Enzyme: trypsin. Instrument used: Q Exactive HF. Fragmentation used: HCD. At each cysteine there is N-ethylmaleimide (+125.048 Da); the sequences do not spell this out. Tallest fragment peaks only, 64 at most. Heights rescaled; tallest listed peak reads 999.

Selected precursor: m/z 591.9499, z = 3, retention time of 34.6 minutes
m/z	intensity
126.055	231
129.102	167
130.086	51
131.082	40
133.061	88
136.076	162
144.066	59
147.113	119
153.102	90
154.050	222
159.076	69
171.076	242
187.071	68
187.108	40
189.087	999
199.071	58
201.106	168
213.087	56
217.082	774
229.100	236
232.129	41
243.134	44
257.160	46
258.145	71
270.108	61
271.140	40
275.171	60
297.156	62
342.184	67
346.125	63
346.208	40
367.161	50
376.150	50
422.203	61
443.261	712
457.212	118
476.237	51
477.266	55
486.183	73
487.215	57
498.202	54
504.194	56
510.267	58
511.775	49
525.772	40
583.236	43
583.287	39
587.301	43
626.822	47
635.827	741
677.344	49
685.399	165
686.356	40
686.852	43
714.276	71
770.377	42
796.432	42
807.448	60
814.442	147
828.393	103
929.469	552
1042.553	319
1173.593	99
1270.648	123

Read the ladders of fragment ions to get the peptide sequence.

From precursor m/z 591.9499 and charge 3+, the neutral mass comes to 1772.828 Da.

Reading the y ions from the C-terminus, with water plus a proton (19.018) as the start:
y1 147.113: +128.095 = K
y2 275.171: +128.058 = Q
y3 346.208: +71.037 = A
y4 443.261: +97.053 = P
y(n) 685.399: +242.138 = a gap that could be E + L/I, or K + N
y(n) 814.442: +129.043 = E
y(n) 929.469: +115.027 = D
y(n) 1042.553: +113.084 = L/I
y(n) 1173.593: +131.040 = M
y(n) 1270.648: +97.055 = P
The gap from the last y ion to the whole peptide (MH+) is 503.19, which corresponds to an unresolved gap

From the N-terminus, the b series, with one proton (1.007) as its origin:
b2 217.082: +216.075 = a gap that could be D + T, or E + S
b3 346.125: +129.043 = E
b5 504.194: +158.069 = a gap that could be A + S, or G + T

Sequence with mass gaps: {216.075}E{158.069}PMLDE{242.138}PAQK. Leu and Ile weigh the same, so both are written L.

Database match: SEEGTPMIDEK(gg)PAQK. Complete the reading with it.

216.075 Da is SE, whose residues add up to 216.075.
158.069 Da is GT, whose residues add up to 158.069.
242.138 Da is K(gg), whose residues add up to 242.138.
The peptide's calculated mass is 1772.825 Da.

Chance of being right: 0.99
Annotation: 129.102 = y1-H2O | 130.086 = y1-NH3 | 131.082 = internal-GT-CO | 147.113 = y1 | 159.076 = internal-GT | 187.071 = internal-EG | 189.087 = a2 | 199.071 = b2-H2O | 201.106 = internal-PM-CO | 217.082 = b2 | 229.100 = internal-PM | 257.160 = y2-H2O | 258.145 = y2-NH3 | 275.171 = y2 | 297.156 = internal-PAQ | 342.184 = internal-PMI | 346.125 = b3 | 346.208 = y3 | 443.261 = y4 | 457.212 = internal-PMID | 486.183 = b5-H2O | 487.215 = internal-DEK(gg) | 504.194 = b5 | 583.236 = b6-H2O | 587.301 = y9(2+) | 626.822 = y10-H2O(2+) | 635.827 = y10(2+) | 677.344 = y11-H2O(2+) | 685.399 = y5 | 686.356 = y11(2+) | 686.852 = y11(2+) isotope | 714.276 = b7-H2O | 770.377 = y13-H2O(2+) | 796.432 = y6-H2O | 814.442 = y6 | 828.393 = internal-PMIDEK(gg) | 929.469 = y7 | 1042.553 = y8 | 1173.593 = y9 | 1270.648 = y10